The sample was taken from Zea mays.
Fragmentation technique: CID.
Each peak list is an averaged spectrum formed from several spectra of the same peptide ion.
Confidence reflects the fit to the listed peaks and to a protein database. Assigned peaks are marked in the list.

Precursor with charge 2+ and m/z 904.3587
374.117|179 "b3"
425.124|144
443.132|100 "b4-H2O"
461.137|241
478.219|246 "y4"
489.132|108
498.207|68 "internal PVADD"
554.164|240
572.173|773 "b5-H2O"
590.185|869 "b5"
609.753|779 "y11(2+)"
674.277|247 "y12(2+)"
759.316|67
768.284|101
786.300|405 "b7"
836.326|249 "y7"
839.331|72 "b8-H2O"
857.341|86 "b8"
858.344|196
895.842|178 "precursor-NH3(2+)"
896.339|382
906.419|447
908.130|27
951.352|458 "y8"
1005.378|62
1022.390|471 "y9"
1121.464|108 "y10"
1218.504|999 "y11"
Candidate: EDESEPVADDNEESSR, probability 99%
Modified residues: none; Formula: C69H106N20O37; Theoretical neutral mass: 1806.7028 Da; Explained intensity: 76%; Cleavages seen: 8 of 15; Stretches of unproven order: E1-E3, D10-E12, E13-R16